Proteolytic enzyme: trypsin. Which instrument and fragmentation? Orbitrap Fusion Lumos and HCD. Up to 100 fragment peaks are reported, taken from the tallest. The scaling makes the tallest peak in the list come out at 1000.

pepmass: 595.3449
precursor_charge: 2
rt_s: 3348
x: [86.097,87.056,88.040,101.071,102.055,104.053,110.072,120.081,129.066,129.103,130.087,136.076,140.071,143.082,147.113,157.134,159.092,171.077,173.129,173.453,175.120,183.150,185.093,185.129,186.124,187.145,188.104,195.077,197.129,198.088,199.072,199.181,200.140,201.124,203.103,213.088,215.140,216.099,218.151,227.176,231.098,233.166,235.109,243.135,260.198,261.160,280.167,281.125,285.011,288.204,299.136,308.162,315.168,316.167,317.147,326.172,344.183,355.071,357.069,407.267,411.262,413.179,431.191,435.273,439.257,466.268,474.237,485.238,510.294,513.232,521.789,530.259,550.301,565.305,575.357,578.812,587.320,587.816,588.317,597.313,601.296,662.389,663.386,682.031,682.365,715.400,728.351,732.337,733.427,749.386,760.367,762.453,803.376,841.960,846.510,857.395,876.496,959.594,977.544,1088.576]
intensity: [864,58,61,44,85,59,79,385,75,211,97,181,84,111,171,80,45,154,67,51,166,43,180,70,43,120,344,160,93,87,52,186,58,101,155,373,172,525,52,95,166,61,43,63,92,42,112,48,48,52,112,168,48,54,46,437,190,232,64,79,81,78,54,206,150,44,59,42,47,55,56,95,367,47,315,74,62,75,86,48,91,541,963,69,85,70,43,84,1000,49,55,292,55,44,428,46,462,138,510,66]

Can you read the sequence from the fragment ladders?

With a charge of 2+, the precursor at m/z 595.3449 amounts to 1188.675 Da as a neutral molecule.

The y-ion series, read from the C-terminus, with a start of 19.018 (water plus a proton):
y1 147.113: +128.095 = K
y2 260.198: +113.085 = L/I
y3 407.267: +147.069 = F
y5 575.357: +168.090 = possibly A + P
y6 662.389: +87.032 = S
y7 733.427: +71.038 = A
y8 846.510: +113.083 = L/I
y9 959.594: +113.084 = L/I
Taking the last y ion from MH+ leaves 230.09 = possibly E + T

b ions, from the N-terminus, starting at a proton (1.007):
b2 231.098: +230.091 = possibly E + T, or M + V
b3 344.183: +113.085 = L/I

That gives [gap 230.091]LLAS[gap 168.090]FLK; these steps do not settle the rest. Leu and Ile weigh the same, so both are written L.

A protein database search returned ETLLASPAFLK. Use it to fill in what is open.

230.091 = ET (calculated 230.090)
168.090 = PA (calculated 168.090)
Whole peptide: calculated 1188.675 Da, measured 1188.675.

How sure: near certain, 99%
What each peak is: 86.097 (L/I immonium), 102.055 (a1), 120.081 (F immonium), 129.103 (y1-H2O), 130.087 (y1-NH3), 147.113 (y1), 203.103 (a2), 213.088 (b2-H2O), 231.098 (b2), 260.198 (y2), 316.167 (PAF internal), 326.172 (b3-H2O), 344.183 (b3), 407.267 (y3), 439.257 (b4-H2O), 510.294 (b5-H2O), 575.357 (y5), 662.389 (y6), 733.427 (y7), 846.510 (y8), 959.594 (y9)